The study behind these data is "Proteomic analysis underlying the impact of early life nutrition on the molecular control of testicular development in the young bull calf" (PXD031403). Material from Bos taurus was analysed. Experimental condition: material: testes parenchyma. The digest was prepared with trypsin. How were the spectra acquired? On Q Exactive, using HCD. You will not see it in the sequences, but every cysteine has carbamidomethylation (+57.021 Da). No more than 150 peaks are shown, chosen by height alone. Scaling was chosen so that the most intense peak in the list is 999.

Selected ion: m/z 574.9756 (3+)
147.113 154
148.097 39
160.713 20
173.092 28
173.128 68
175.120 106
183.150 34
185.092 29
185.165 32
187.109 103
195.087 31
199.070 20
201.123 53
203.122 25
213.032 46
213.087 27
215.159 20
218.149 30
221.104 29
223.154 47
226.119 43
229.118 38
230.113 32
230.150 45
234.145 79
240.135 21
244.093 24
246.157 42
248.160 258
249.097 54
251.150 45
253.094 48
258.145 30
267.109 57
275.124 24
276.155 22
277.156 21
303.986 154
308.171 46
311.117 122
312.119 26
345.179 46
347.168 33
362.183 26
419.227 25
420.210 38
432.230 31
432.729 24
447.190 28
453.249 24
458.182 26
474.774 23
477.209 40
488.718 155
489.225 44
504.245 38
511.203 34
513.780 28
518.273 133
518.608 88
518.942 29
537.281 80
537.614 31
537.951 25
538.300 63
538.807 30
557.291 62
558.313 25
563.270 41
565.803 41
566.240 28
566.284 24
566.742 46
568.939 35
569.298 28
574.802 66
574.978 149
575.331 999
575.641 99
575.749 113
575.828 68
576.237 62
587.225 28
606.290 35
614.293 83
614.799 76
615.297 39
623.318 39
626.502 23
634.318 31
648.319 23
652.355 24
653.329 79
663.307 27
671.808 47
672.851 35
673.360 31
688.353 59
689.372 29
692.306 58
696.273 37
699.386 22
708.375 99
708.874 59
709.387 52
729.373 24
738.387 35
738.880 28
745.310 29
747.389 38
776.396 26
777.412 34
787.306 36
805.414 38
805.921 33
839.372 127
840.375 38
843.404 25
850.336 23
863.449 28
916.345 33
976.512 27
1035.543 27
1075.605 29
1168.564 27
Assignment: LGHANDRVIVLDGDTK
Certainty: confident
Molecular formula: C73H123N23O25
Matched intensity: 26%
Cleavages seen: 10 of 15
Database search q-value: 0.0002
Source protein: Transketolase-like protein 1 (TKTL1, Q2NL26)
Location: 302-317
Measured neutral mass: 1721.905 Da
Stretches of unproven order: N5-V8, L11-D12, G13-D14
Ion assignments: [(248.16, "y2"), (147.11, "y1"), (574.98, "precursor+++"), (518.27, "y14+++"), (708.38, "y13++"), (518.61, "y14+++ isotope"), (537.28, "y15+++"), (538.30, "b10++"), (708.87, "y13++ isotope"), (345.18, "y3-H2O"), (308.17, "b3"), (230.15, "y2-H2O"), (805.41, "y15++"), (420.21, "y4"), (747.39, "y7"), (672.85, "y12++"), (738.39, "b14++"), (805.92, "y15++ isotope"), (432.23, "b8++"), (537.61, "y15+++ isotope"), (538.81, "b10++ isotope"), (1075.61, "b10"), (518.94, "y14+++ 2nd isotope"), (173.09, "y3-H2O++"), (569.30, "precursor-NH3+++"), (863.45, "b8"), (537.95, "y15+++ 2nd isotope"), (432.73, "b8++ isotope"), (652.36, "b12++"), (729.37, "y7-H2O"), (648.32, "y6"), (699.39, "y13-H2O++")]